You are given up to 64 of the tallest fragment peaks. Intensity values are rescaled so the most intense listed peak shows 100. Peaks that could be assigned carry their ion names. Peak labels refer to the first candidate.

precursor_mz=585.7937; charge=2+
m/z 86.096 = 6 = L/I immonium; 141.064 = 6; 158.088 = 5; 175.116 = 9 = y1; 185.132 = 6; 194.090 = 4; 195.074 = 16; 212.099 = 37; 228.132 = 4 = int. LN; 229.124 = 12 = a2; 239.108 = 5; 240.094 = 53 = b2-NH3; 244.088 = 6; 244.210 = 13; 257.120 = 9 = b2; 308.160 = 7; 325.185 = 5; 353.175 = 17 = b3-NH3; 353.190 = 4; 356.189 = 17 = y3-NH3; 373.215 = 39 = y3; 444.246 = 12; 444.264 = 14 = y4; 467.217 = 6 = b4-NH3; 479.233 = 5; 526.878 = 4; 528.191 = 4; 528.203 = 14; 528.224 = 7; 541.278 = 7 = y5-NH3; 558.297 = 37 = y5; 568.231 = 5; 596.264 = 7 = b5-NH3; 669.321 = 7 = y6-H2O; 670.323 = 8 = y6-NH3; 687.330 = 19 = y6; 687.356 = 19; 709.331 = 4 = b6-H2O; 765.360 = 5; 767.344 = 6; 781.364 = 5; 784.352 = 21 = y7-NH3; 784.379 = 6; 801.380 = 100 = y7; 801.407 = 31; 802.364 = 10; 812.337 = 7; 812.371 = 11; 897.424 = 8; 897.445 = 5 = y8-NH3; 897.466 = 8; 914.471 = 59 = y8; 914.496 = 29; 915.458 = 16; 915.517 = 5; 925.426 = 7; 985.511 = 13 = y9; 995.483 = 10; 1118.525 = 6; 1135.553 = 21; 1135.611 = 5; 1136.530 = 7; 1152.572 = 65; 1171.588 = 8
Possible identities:
1) [+57.0215]-QALNENAPTR, probability 0.75
Measured neutral mass: 1169.573 Da

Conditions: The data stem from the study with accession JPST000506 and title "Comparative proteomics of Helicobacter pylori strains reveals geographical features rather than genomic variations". Sample details: organism: Helicobacter pylori. Digested with trypsin.